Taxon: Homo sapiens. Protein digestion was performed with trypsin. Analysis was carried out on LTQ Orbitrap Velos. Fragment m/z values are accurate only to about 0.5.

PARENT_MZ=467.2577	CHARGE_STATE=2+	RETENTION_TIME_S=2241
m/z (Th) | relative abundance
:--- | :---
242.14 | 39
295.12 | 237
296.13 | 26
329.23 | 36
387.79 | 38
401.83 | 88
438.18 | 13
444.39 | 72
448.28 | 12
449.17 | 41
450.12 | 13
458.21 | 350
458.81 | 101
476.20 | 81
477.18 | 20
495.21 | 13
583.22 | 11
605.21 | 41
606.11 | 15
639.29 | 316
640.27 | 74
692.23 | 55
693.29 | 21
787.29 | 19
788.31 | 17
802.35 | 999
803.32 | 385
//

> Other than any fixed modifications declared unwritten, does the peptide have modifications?
Nope.

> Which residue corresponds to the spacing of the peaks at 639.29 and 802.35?
Delta = 163.06; match: tyrosine (Y) (residue mass 163.06).

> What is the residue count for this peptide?
The peptide has 7 residues.

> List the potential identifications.
- KLSFYYL (prob. 99%)

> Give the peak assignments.
242.14 b2 | 295.12 y2 | 329.23 b3 | 401.83 b6++ | 476.20 b4 | 477.18 b4 isotope | 605.21 y4 | 606.11 y4 isotope | 639.29 b5 | 640.27 b5 isotope | 692.23 y5 | 693.29 y5 isotope | 802.35 b6 | 803.32 b6 isotope

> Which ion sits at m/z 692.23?
Assignment for m/z 692.23: y5, i.e. the last 5 residues (SFYYL), charge 1+.

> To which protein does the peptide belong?
Alpha-2-macroglobulin (A2M, P01023), residues 492 to 498.

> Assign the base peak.
Peak at m/z 802.35, assigned b6: the first 6 residues (KLSFYY), charge 1+.

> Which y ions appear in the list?
y2, y4 and y5.